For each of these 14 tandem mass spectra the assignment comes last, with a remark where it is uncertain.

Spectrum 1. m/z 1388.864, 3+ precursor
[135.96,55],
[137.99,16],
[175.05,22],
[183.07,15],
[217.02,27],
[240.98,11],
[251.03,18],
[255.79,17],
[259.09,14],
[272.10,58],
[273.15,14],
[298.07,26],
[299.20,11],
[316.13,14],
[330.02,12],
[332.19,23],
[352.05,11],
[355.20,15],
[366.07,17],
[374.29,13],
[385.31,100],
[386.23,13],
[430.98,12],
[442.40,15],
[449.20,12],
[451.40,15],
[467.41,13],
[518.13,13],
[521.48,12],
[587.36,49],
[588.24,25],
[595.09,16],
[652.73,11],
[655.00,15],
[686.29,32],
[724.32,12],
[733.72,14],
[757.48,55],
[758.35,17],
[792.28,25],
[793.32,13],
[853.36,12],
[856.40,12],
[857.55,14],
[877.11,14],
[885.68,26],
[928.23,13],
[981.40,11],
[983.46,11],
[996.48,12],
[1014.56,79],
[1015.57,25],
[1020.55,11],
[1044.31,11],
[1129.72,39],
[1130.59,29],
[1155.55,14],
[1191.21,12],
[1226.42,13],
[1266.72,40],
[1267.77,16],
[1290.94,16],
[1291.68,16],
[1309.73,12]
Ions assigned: no ion series assigned
Putative peptide: unidentified
Precursor neutral mass: 4163.570 Da

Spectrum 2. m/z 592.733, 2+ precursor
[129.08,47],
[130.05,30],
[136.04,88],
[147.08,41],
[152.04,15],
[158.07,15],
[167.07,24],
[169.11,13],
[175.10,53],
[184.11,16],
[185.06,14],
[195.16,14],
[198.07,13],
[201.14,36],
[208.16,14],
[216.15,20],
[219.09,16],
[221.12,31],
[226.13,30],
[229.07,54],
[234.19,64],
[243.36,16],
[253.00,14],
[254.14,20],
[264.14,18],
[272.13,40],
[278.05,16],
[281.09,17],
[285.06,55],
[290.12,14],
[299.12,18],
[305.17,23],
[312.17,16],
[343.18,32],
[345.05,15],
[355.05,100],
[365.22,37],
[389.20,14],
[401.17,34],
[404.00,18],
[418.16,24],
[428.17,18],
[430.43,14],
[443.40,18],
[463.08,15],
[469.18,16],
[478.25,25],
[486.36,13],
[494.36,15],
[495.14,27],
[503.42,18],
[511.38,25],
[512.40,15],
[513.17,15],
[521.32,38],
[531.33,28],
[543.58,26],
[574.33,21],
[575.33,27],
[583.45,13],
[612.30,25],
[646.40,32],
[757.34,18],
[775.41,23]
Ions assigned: 175.10 = y1, 290.12 = y2, 418.16 = y3, 531.33 = y4, 646.40 = y5, 775.41 = y6, 184.11 = b2-H3PO4, 264.14 = b2-H2O, 312.17 = b3-H3PO4, 254.14 = a2
Putative peptide: NS[Phospho]QEDLQDR, confident, 99%
Mods: phosphorylation on S2 | Explained intensity: 15% | Precursor neutral mass: 1183.451 Da

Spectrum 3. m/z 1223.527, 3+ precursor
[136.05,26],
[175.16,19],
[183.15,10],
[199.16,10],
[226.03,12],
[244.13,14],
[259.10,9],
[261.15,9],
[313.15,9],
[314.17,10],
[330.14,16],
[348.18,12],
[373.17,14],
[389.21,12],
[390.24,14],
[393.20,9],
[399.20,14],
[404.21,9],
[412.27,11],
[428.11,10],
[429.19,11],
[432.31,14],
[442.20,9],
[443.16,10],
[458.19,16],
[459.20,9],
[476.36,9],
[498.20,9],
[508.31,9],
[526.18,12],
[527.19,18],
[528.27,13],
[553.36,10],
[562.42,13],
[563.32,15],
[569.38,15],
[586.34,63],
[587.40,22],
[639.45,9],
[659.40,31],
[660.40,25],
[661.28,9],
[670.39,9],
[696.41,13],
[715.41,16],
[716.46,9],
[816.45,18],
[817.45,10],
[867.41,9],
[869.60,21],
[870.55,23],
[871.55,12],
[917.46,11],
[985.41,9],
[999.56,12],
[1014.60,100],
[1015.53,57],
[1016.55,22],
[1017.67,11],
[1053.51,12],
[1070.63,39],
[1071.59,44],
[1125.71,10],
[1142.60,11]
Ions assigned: no ion series assigned
Putative peptide: not identified
Precursor neutral mass: 3667.559 Da

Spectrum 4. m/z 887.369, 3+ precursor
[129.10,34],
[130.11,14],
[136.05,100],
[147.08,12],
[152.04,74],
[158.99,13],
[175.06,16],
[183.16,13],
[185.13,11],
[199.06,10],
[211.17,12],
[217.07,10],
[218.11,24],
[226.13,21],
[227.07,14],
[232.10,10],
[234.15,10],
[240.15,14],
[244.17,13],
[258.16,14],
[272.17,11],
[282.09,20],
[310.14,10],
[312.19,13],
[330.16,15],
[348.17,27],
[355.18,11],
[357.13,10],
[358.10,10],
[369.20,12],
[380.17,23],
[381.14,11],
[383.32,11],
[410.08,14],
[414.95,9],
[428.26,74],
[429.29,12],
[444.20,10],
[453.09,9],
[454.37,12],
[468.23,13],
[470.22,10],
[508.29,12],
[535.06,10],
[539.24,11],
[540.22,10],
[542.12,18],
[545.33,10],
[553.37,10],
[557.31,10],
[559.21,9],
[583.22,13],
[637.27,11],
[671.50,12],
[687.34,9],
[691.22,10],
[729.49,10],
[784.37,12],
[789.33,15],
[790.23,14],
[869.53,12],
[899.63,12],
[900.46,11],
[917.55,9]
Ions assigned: no ion series assigned
Putative peptide: no peptide assigned
Precursor neutral mass: 2659.085 Da

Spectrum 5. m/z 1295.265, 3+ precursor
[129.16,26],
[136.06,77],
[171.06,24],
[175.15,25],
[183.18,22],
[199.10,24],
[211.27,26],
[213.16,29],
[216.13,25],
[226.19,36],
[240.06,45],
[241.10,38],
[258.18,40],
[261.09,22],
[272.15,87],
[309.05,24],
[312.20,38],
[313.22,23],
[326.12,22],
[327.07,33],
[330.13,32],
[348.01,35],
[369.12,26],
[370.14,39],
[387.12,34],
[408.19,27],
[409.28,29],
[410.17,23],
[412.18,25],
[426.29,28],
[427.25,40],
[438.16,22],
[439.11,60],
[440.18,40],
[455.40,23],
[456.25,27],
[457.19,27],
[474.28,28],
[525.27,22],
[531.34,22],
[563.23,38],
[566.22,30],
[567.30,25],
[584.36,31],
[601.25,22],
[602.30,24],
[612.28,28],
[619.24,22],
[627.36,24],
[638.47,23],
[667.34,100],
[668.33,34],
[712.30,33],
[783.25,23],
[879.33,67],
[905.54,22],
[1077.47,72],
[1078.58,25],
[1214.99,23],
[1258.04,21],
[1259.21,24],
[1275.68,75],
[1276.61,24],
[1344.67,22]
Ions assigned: no ion series assigned
Putative peptide: unassigned
Precursor neutral mass: 3882.773 Da

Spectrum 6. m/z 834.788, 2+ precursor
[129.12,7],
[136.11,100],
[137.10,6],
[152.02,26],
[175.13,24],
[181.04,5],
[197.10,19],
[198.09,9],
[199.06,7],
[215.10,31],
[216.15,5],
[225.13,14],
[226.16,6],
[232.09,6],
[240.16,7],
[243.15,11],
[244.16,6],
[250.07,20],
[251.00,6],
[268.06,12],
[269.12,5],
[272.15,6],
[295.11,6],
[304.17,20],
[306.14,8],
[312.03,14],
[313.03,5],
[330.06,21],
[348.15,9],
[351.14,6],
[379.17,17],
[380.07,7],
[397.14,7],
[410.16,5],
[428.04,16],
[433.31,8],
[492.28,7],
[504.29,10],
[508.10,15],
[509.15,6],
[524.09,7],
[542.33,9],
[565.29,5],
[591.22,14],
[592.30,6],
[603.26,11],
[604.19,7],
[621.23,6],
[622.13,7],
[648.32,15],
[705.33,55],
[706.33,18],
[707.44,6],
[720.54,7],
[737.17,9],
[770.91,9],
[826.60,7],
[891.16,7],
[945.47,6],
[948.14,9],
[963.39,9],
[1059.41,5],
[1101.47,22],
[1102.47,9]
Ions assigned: 175.13 = y1, 304.17 = y2, 433.31 = y3, 504.29 = y4, 591.22 = y5, 648.32 = y6, 705.33 = y7, 963.39 = y9, 243.15 = b2, 945.47 = y9-H2O, 225.13 = b2-H2O, 737.17 = b6-H3PO4, 215.10 = a2, 592.30 = y5 M+1
Putative peptide: ELES[Phospho]S[Phospho]EEGGSAEER, confident, 99%
Mods: phosphorylation on S4 and phosphorylation on S5 | Explained intensity: 29% | Precursor neutral mass: 1667.561 Da

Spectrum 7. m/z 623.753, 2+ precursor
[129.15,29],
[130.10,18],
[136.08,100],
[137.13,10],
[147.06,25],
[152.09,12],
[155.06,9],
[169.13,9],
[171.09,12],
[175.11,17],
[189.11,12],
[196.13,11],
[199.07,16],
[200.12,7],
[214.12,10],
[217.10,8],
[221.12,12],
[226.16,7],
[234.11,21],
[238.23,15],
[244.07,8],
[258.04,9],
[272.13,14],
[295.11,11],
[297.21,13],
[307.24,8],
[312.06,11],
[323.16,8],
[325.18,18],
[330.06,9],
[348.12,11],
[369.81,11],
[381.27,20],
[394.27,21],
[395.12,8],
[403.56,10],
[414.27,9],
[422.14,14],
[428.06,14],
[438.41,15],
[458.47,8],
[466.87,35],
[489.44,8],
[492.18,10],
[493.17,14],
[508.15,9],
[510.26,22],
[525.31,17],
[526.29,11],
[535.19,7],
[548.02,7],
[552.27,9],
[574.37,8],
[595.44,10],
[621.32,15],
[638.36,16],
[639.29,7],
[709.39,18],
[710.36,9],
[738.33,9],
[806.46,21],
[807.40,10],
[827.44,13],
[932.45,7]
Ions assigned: 147.06 = y1, 234.11 = y2, 381.27 = y3, 510.26 = y4, 638.36 = y5, 709.39 = y6, 806.46 = y7, 217.10 = b2, 129.15 = y1-H2O, 621.32 = y5-NH3, 932.45 = y9-H3PO4, 466.87 = y9-H3PO4^2, 199.07 = b2-H2O, 639.29 = b7-H3PO4, 189.11 = a2, 710.36 = y6 M+1, 807.40 = y7 M+1
Putative peptide: ESGS[Phospho]PAQEFSK, probable, 95%
Mods: phosphorylation on S4 | Explained intensity: 32% | Precursor neutral mass: 1245.491 Da

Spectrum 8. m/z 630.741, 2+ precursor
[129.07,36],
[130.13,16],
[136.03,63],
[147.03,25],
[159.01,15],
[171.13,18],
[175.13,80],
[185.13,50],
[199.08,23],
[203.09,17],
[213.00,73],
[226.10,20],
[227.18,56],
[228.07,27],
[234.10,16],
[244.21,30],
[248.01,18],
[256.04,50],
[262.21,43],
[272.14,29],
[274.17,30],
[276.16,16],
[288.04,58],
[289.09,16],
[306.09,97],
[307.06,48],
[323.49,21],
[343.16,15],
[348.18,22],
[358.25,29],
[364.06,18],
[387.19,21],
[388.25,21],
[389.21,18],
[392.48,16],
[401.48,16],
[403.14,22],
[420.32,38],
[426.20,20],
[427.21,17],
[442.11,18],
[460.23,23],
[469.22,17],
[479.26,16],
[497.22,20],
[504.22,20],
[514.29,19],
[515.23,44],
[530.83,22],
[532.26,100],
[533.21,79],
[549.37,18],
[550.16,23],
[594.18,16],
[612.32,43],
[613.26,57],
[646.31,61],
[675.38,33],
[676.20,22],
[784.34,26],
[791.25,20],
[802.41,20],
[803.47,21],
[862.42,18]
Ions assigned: 262.21 = y2, 420.32 = y4, 549.37 = y5, 646.31 = y6, 203.09 = b2, 274.17 = b3, 802.41 = y8-H3PO4, 185.13 = b2-H2O, 343.16 = b4-H2O, 175.13 = y1 or a2
Putative peptide: DSASSS[Phospho]PESASR, likely, 75% or DSASS[Phospho]SPESASR, unlikely, 15% or DSAS[Phospho]SSPESASR, unlikely, 5%
The fragments leave the site open.
Precursor neutral mass: 1259.467 Da

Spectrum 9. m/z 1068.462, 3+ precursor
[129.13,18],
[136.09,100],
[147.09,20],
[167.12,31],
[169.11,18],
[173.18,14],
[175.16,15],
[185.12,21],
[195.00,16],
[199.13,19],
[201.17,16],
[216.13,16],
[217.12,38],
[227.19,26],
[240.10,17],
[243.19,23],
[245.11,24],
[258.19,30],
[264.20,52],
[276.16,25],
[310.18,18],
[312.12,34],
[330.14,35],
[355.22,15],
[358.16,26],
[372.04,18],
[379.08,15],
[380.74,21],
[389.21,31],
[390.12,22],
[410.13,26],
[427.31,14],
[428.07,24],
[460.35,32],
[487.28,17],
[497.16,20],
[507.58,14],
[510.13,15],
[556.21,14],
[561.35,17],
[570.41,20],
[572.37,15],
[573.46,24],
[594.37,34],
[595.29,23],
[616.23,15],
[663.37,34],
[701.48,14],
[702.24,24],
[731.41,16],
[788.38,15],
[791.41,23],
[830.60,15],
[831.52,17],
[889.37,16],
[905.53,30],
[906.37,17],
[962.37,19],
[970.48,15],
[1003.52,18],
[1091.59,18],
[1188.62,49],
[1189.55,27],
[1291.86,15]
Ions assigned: 147.09 = y1, 276.16 = y2, 389.21 = y3, 460.35 = y4, 573.46 = y5, 831.52 = y7, 962.37 = y8, 1091.59 = y9, 1188.62 = y10, 243.19 = b2, 410.13 = b3, 788.38 = b7, 889.37 = b8, 129.13 = y1-H2O, 258.19 = y2-H2O, 312.12 = b3-H3PO4, 905.53 = b9-H3PO4, 791.41 = b8-H3PO4 or y13-H2O^2, 1003.52 = b9 or y17-H3PO4^2, 906.37 = b9-H3PO4 M+1, 1189.55 = y10 M+1
Putative peptide: LES[Phospho]PPPSTNPFLEDETT[Phospho]PEMEELALEK, unlikely, 30% or LESPPPS[Phospho]TNPFLEDETT[Phospho]PEMEELALEK, unlikely, 20% or LES[Phospho]PPPSTNPFLEDET[Phospho]TPEMEELALEK, unlikely, 15% or LESPPPS[Phospho]TNPFLEDET[Phospho]TPEMEELALEK, unlikely, 10%
The fragments leave the site open.
Precursor neutral mass: 3202.364 Da

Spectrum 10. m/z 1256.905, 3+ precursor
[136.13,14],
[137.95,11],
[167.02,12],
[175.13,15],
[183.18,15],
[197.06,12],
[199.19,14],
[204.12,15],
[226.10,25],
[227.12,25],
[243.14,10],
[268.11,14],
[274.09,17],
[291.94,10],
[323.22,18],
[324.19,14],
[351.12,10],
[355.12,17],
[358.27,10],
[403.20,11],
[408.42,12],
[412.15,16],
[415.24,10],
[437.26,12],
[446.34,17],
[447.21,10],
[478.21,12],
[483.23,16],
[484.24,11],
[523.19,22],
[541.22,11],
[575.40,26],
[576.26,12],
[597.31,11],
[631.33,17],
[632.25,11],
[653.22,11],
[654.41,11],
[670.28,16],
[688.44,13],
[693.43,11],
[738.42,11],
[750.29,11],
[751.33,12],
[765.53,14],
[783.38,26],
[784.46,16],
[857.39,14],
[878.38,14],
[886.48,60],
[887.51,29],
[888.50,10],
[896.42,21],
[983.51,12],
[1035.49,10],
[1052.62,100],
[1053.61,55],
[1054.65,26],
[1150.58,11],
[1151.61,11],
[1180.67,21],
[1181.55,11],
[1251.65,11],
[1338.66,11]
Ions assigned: no ion series assigned
Putative peptide: not identified
Precursor neutral mass: 3767.693 Da

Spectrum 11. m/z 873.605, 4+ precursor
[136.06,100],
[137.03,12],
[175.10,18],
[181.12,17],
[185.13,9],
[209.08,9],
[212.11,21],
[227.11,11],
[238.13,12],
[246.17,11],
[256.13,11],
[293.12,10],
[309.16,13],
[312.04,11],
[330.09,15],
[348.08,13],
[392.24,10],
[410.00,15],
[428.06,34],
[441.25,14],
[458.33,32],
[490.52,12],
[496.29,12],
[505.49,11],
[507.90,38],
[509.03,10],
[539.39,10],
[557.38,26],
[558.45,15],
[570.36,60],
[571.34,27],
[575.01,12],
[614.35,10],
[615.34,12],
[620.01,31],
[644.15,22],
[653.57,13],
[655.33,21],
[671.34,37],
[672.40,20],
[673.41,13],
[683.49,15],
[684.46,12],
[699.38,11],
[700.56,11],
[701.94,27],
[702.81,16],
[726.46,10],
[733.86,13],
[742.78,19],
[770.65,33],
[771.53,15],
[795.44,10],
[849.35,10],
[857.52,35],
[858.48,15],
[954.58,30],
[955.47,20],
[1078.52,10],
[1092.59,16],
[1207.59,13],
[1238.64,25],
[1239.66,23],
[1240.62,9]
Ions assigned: 175.10 = y1, 181.12 = y2^2, 458.33 = y3, 557.38 = y4, 614.35 = y5, 671.34 = y6, 770.65 = y7, 857.52 = y8, 954.58 = y9, 256.13 = b3, 441.25 = y3-NH3, 539.39 = y4-H2O, 1207.59 = y12-H3PO4, 238.13 = b3-H2O, 655.33 = b6-H2O, 771.53 = y7 M+1, 858.48 = y8 M+1, 955.47 = y9 M+1
Putative peptide: GTPVHT[Phospho]PKES[Phospho]PAGT[Phospho]PNPT[Phospho]PPSS[Phospho]PSVGGVPWR, unlikely, 35% or GT[Phospho]PVHTPKES[Phospho]PAGT[Phospho]PNPT[Phospho]PPSS[Phospho]PSVGGVPWR, unlikely, 15% or GTPVHT[Phospho]PKES[Phospho]PAGT[Phospho]PNPT[Phospho]PPS[Phospho]SPSVGGVPWR, unlikely, 10% or GT[Phospho]PVHT[Phospho]PKES[Phospho]PAGTPNPT[Phospho]PPSS[Phospho]PSVGGVPWR, unlikely, 10%
The fragments leave the site open.
Precursor neutral mass: 3490.391 Da

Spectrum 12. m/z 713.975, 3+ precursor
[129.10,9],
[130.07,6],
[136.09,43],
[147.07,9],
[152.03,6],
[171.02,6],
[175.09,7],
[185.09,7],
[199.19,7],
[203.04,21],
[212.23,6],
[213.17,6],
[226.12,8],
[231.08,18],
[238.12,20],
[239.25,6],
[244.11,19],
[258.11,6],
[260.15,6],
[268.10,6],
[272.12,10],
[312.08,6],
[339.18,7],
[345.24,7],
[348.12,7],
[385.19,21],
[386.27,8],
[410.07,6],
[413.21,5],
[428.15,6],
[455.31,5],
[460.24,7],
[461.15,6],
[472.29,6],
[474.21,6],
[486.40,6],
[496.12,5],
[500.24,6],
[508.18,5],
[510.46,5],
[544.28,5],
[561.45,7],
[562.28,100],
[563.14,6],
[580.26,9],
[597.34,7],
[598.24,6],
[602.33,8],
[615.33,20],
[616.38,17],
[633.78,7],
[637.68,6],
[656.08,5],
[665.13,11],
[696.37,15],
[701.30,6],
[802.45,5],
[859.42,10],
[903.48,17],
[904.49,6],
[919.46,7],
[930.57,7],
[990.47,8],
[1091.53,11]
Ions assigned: 147.07 = y1, 244.11 = y2, 345.24 = y3, 602.33 = y5, 701.30 = y6, 802.45 = y7, 859.42 = y8, 930.57 = y9, 231.08 = b2, 474.21 = b4, 129.10 = y1-H2O, 226.12 = y2-H2O, 455.31 = y4-H2O, 562.28 = y11-H2O^2, 203.04 = a2
Putative peptide: TEENVSDGS[Phospho]PNAGTVEQTPK, likely, 75% or TEENVS[Phospho]DGSPNAGTVEQTPK, unlikely, 25%
The fragments leave the site open.
Precursor neutral mass: 2138.903 Da

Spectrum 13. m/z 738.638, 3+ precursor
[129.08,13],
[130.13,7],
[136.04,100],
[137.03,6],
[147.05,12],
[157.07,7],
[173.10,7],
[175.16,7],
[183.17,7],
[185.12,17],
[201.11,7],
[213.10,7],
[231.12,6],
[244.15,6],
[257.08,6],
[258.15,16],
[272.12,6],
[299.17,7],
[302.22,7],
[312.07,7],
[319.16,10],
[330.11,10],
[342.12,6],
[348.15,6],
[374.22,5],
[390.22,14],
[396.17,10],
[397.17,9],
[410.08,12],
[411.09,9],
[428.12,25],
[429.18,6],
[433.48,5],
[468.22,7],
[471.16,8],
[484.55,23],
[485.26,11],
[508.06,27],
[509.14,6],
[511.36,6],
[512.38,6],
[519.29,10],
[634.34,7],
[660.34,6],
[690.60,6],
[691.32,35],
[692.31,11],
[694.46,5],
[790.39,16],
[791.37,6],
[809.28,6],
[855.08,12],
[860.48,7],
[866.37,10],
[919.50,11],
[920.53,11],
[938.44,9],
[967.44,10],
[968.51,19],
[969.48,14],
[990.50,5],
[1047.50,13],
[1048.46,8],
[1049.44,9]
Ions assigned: 147.05 = y1, 319.16 = y3, 390.22 = y4, 519.29 = y5, 634.34 = y6, 691.32 = y7, 790.39 = y8, 919.50 = y9, 990.50 = y10, 1047.50 = y11, 129.08 = y1-H2O, 244.15 = y2-H2O, 302.22 = y3-NH3, 185.12 = b2-H2O, 175.16 = a2, 692.31 = y7 M+1, 791.37 = y8 M+1, 1048.46 = y11 M+1
Putative peptide: DSLTS[Phospho]PEDELGAEVGDEAGDK, possible, 60% or DS[Phospho]LTSPEDELGAEVGDEAGDK, unlikely, 30% or DSLT[Phospho]SPEDELGAEVGDEAGDK, unlikely, 10%
The fragments leave the site open.
Precursor neutral mass: 2212.892 Da

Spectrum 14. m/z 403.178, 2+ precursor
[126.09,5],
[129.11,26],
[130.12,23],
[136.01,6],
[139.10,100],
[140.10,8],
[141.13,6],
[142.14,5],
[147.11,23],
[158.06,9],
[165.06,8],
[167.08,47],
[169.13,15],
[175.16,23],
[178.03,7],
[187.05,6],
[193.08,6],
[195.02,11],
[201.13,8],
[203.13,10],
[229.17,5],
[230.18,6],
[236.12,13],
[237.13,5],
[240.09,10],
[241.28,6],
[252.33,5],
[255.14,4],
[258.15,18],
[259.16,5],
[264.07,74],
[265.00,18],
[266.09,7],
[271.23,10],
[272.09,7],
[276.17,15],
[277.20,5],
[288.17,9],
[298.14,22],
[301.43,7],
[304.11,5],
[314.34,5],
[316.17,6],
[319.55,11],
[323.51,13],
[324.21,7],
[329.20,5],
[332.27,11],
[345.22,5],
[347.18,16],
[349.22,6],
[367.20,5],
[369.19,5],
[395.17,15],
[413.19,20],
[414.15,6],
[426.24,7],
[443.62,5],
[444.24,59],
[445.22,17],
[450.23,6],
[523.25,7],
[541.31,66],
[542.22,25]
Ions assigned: 147.11 = y1, 276.17 = y2, 347.18 = y3, 444.24 = y4, 541.31 = y5, 271.23 = y5^2, 129.11 = y1-H2O, 258.15 = y2-H2O, 329.20 = y3-H2O, 426.24 = y4-H2O, 523.25 = y5-H2O, 167.08 = b2-H3PO4, 264.07 = b3-H3PO4, 445.22 = y4 M+1, 542.22 = y5 M+1
Putative peptide: S[Phospho]PPPAEK, confident, 99%
Mods: phosphorylation on S1 | Explained intensity: 44% | Precursor neutral mass: 804.341 Da

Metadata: The sample was obtained from Mus musculus. Instrument | Orbitrap Fusion Lumos. MS2 resolution: low (0.5 m/z tolerance).